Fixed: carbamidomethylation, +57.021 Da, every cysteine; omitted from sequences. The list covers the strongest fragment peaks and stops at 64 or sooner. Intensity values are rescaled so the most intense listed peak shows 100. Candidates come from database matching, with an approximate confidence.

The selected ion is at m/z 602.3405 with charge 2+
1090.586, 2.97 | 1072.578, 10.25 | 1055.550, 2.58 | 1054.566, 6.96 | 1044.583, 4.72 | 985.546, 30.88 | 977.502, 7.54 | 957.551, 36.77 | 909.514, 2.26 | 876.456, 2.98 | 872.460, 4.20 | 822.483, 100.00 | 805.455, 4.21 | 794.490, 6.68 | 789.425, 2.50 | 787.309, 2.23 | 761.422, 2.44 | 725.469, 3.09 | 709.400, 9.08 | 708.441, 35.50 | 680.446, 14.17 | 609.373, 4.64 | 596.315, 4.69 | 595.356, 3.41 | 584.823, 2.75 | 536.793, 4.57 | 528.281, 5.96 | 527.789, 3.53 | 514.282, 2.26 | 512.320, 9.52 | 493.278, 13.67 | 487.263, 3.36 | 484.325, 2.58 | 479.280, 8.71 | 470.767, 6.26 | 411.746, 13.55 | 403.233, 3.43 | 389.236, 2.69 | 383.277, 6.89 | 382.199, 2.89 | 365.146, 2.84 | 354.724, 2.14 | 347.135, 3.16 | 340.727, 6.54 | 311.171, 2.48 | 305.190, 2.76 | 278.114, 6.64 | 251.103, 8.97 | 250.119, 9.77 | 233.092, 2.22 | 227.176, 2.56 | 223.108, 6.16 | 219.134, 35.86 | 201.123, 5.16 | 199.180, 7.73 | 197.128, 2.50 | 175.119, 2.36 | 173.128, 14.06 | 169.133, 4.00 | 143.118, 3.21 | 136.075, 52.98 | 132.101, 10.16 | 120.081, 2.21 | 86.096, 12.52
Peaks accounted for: 132.101 y1; 219.134 y2; 382.199 y3; 977.502 y8; 1090.586 y9; 227.176 b2; 383.277 b3; 512.320 b4; 609.373 b5; 305.190 b5^2; 708.441 b6; 354.724 b6^2; 822.483 b7; 411.746 b7^2; 985.546 b8; 493.278 b8^2; 1072.578 b9; 536.793 b9^2; 201.123 y2-H2O; 805.455 b7-NH3; 403.233 b7-NH3^2; 1054.566 b9-H2O; 1055.550 b9-NH3; 527.789 b9-H2O^2; 528.281 b9-NH3^2; 199.180 a2; 484.325 a4; 680.446 a6; 794.490 a7; 957.551 a8; 1044.583 a9; 169.133 int. PV-CO; 197.128 int. PV; 223.108 int. YS-CO; 233.092 int. YS-H2O; 250.119 int. NY-CO; 251.103 int. YS; 278.114 int. NY; 311.171 int. PVN; 347.135 int. NYS-H2O; 365.146 int. NYS; 86.096 imm. L/I; 136.075 imm. Y
Likeliest peptide: ILREPVNYSI (very high, 99%)
PTMs: none; Share of listed intensity explained: 85%; Protein: ATP synthase subunit O, mitochondrial (KIW84_055786, A0A9D5AKD5); Protein positions: 235-244; Stretches of unproven order: none

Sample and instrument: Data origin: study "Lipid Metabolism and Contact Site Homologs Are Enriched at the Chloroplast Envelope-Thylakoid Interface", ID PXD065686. Species of origin: Lathyrus oleraceus. The sample: material: chloroplast membrane fraction; extract: sucrose gradient membrane fraction, in-gel tryptic digest. Enzyme: trypsin. Analysis was carried out on Orbitrap Eclipse.